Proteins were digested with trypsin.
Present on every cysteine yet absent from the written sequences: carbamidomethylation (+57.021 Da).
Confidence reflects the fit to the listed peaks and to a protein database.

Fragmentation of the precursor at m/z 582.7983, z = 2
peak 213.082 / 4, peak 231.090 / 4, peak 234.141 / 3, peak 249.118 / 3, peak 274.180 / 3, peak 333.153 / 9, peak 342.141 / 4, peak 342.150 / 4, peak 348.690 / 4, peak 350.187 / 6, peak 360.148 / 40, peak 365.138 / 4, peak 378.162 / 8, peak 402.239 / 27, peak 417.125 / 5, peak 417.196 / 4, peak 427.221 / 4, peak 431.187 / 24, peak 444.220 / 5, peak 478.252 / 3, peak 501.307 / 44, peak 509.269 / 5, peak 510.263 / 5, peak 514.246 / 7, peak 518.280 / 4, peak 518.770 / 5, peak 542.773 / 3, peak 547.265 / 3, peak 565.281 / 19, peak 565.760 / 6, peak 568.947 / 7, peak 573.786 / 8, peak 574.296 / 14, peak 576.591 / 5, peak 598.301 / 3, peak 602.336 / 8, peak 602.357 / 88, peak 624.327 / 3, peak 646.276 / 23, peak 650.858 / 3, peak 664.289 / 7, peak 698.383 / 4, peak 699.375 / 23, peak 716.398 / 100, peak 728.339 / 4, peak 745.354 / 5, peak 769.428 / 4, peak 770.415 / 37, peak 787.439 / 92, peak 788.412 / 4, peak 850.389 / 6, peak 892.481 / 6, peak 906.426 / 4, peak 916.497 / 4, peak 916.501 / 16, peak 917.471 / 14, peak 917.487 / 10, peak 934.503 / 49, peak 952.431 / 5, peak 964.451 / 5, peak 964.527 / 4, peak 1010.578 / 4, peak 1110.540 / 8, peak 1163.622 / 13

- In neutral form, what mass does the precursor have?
  Multiplying (m/z − 1.00728) by 2 gives a neutral mass of 1163.582 Da.

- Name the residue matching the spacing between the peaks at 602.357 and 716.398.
  That is a gap of 114.041, so it matches asparagine (N) (residue mass 114.043).

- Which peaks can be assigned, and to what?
  402.239: y3 +QVR
501.307: y4 +V
602.357: y5 +T
716.398: y6 +N
787.439: y7 +A
934.503: y8 +F
518.280: y9^2+ +T
378.162: b3 +ETF
664.289: b6 +ANT
698.383: y6-18
699.375: y6-17
350.187: y6-17^2+
769.428: y7-18
770.415: y7-17
916.501: y8-18
917.487: y8-17
509.269: y9-18^2+
213.082: b2-18
360.148: b3-18
431.187: b4-18
646.276: b6-18
745.354: b7-18
573.786: p-18^2+
333.153: int(FAN)

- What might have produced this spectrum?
  ETFANTVQVR
How sure: 99%